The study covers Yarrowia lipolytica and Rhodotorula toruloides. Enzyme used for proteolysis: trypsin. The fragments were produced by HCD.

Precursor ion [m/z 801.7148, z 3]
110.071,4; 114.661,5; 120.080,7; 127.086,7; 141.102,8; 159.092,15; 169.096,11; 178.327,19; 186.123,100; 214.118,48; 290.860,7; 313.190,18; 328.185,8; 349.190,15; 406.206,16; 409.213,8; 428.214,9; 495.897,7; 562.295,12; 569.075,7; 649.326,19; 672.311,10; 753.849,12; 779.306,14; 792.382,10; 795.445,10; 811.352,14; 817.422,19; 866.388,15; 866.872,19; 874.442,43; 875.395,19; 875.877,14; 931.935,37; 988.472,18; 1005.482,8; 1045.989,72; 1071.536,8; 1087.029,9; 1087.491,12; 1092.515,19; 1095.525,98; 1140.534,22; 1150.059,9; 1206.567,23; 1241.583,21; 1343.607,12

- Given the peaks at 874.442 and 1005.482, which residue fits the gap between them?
  Gap: 131.040 | Match: methionine (M) | Residue mass: 131.040

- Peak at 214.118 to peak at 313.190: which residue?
  The spacing comes out at 99.072. That corresponds to valine (V), residue mass 99.068.

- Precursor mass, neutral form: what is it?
  The value is 2402.123 Da, the product of (m/z − 1.00728) and 3.

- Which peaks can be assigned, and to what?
  y3 (349.190) | y4 (406.206) | y6 (562.295) | y7 (649.326) | y9 (817.422) | y9²⁺ (409.213) | y10 (874.442) | y11 (1005.482) | y12 (1092.515) | y13 (1206.567) | y14 (1343.607) | y14²⁺ (672.311) | y15²⁺ (753.849) | y16²⁺ (811.352) | y17²⁺ (875.395) | y18²⁺ (931.935) | y19²⁺ (988.472) | y20²⁺ (1045.989) | y21²⁺ (1095.525) | b2 (214.118) | b3 (313.190) | b4 (428.214) | y17-H2O²⁺ (866.388) | y17-NH3²⁺ (866.872) | a2 (186.123) | int. PA-CO (141.102) | int. PA (169.096) | int. VDL (328.185) | Imm-H (110.071)

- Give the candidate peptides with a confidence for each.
  - NVVDLIQDYHNSMGPASGVGSSR [99%]

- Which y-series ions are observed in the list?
  y3, y4, y6, y7, y9, y10, y11, y12, y13, y14, y15, y16, y17, y18, y19, y20 and y21.

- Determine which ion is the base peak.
  Ion: a2. m/z: 186.123. Corresponds to the first 2 residues (NV), charge 1+, minus CO.